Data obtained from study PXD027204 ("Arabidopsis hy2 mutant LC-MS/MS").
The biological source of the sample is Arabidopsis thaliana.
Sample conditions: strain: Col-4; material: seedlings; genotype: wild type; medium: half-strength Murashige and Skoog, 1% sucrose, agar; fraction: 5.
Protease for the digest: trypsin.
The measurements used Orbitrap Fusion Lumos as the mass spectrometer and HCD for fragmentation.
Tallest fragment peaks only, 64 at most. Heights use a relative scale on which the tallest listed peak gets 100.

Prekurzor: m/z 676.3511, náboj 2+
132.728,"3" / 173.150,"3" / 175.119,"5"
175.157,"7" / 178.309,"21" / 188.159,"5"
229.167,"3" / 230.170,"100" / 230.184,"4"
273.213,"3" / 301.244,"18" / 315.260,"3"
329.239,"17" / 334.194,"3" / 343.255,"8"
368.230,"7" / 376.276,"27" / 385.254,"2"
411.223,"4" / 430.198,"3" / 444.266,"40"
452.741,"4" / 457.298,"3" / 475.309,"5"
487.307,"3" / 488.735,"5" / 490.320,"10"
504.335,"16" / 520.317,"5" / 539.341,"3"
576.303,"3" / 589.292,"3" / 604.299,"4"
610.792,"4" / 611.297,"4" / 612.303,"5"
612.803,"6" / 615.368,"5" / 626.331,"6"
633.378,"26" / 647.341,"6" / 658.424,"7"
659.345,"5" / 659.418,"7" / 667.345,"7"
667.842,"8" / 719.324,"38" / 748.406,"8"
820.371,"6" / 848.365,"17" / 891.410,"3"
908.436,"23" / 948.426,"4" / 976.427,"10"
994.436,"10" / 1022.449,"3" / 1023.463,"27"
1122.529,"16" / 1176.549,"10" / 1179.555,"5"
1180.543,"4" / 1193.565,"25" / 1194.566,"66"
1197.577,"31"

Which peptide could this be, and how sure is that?
1) (tmt)-VDC(cam)DEQK(tmt) [secure, 99%]

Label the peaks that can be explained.
230.17 = cleaved tag, 444.27 = b2, 719.32 = b4, 376.28 = y1, 1023.46 = y6, 633.38 = y3, 908.44 = y5, 301.24 = a1, 329.24 = b1, 848.37 = b5, 504.34 = y2, 976.43 = b6, 667.84 = parent-NH3^2, 748.41 = y4, 667.35 = parent-H2O^2, 820.37 = a5, 615.37 = y3-H2O, 604.30 = b3, 948.43 = a6, 891.41 = y5-NH3, 576.30 = a3, 487.31 = y2-NH3

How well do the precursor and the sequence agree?
Since the calculated m/z is 676.3500, the error works out to +1.6 ppm.

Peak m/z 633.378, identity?
m/z 633.378 is assigned as y3, that is, the last 3 residues (EQK), charge 1+.